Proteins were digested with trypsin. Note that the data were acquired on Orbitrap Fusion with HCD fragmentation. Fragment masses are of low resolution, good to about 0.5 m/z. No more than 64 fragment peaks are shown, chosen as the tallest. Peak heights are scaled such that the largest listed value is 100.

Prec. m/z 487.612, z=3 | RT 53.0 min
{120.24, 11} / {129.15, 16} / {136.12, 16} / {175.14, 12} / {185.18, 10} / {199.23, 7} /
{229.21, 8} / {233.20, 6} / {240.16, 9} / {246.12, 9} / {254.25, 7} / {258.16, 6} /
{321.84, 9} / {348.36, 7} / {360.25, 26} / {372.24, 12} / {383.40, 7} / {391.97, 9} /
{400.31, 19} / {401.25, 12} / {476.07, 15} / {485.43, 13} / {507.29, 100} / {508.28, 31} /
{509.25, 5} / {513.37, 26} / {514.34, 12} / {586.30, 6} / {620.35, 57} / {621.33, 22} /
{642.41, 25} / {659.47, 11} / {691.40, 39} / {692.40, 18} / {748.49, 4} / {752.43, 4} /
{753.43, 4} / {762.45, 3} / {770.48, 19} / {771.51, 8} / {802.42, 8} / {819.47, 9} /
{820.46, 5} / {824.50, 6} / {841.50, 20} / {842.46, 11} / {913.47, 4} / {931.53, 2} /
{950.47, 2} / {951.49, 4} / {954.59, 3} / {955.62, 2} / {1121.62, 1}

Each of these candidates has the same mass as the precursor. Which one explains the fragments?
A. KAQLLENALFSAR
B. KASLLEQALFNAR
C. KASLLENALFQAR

Candidate B. Series b and y, matched ions: 3 for A, 15 for B and 7 for C.

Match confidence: confident
Explained peaks: y4 507.29, y5 620.35, y6 691.40, y4 iso1 508.28, b5 513.37, y3 360.25, b6 642.41, y5 iso1 621.33, b8 841.50, b7 770.48, b4 400.31, y6 iso1 692.40, a4 372.24, b5 iso1 514.34, y1 175.14, Imm-F 120.24, b8 iso1 842.46, y7 819.47, b6++ 321.84, y2 246.12, b7 iso1 771.51, y7-NH3 802.42, y2-NH3 229.21, y4++ 254.25, b8-NH3 824.50, y7 iso1 820.46, b7-NH3 753.43, b7-H2O 752.43, b9 954.59, b9 iso1 955.62